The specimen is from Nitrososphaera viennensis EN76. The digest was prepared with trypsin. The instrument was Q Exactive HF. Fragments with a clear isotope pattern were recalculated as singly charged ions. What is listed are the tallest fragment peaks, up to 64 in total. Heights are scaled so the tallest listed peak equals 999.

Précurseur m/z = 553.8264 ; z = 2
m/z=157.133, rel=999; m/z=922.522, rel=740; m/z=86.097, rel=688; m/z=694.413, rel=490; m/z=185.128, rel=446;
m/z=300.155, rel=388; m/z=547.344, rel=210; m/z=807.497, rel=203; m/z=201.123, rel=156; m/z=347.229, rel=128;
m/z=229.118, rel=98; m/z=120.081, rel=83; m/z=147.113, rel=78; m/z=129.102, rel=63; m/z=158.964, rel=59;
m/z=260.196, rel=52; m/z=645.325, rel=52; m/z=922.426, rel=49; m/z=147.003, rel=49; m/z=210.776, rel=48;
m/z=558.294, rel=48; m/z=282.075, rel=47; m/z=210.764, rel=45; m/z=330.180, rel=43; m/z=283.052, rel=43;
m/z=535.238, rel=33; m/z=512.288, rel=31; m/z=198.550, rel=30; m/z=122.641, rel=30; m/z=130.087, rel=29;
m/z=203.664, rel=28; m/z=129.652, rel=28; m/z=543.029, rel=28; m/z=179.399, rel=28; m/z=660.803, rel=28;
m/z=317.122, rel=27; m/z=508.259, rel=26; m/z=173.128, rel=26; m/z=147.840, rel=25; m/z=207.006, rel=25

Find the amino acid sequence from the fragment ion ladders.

The neutral mass of the precursor (m/z 553.8264, 2+) is 1105.638 Da.

y series read C-terminus first; origin at water plus a proton (19.018):
y1 147.113: +128.095 = K
y2 260.196: +113.083 = L/I
y3 347.229: +87.033 = S
y5 547.344: +200.115 = a gap that could be L/I + S, or T + V
y6 694.413: +147.069 = F
y7 807.497: +113.084 = L/I
y8 922.522: +115.025 = D
From: last y ion; to: whole peptide (MH+); difference: 184.12 = a gap that could be A + L/I

b ladder, starting at 1.007 for a proton, read from the N-terminus:
b2 185.128: +184.121 = a gap that could be A + L/I
b3 300.155: +115.027 = D

What the steps support is [gap 184.121]DLF[gap 200.115]SLK; they leave the rest open. Read L as L or I.

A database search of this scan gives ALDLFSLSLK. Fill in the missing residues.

- AL: calculated 184.121, observed 184.121
- SL: calculated 200.116, observed 200.115
The whole peptide comes to 1105.638 Da, against 1105.638 measured.

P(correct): 99%
Identified fragments: L/I immonium (86.097); F immonium (120.081); y1-18 (129.102); y1-17 (130.087); y1 (147.113); a2 (157.133); int SL-28 (173.128); b2 (185.128); int SL (201.123); int LD (229.118); y2 (260.196); b3 (300.155); y3 (347.229); y5 (547.344); y6 (694.413); y7 (807.497); y8 (922.522)